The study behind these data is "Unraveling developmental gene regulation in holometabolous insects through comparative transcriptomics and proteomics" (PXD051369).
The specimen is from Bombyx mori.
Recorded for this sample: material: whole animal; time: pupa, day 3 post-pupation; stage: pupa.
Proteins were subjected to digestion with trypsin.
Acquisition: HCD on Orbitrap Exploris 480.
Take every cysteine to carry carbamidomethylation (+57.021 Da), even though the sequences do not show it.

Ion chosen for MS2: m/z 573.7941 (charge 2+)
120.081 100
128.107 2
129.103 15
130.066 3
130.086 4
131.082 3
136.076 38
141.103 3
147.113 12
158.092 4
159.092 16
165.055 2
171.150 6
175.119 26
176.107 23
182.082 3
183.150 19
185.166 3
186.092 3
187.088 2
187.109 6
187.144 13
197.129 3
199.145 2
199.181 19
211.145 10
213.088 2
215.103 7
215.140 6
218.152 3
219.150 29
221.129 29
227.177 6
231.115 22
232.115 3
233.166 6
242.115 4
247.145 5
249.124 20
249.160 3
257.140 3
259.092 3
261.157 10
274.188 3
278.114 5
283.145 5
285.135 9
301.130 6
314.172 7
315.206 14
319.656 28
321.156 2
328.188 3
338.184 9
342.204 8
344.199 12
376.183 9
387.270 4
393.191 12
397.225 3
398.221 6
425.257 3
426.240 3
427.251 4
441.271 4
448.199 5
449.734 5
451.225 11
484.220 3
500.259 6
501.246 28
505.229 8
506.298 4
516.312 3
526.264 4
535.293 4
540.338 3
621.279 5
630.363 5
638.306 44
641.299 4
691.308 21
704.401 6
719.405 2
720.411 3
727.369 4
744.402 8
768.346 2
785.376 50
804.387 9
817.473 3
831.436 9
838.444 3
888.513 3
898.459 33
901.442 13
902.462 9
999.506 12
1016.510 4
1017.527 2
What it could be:
* FTLFHYYR (0.99)
PTMs: none
Molecular formula: C58H75N13O12
Monoisotopic mass: 1145.5658 Da
Mass error: +6.8 ppm
Matched intensity: 54%
Backbone bonds with an ion: 7 of 7
Peptide ends: one end was not made by the enzyme
Order taken from the database: none
Fragment matches:
175.119 y1
338.184 y2
501.246 y3
638.306 y4
319.656 y4++
785.376 y5
393.191 y5++
898.459 y6
449.734 y6++
999.506 y7
500.259 y7++
249.124 b2
158.092 y1-NH3
321.156 y2-NH3
484.220 y3-NH3
621.279 y4-NH3
768.346 y5-NH3
231.115 b2-H2O
344.199 b3-H2O
221.129 a2
187.144 TL-CO internal
197.129 TL-H2O internal
215.140 TL internal
257.140 FH-CO internal
285.135 FH internal
301.130 HY internal
398.221 LFH internal
448.199 FHY internal
120.081 immonium F
136.076 immonium Y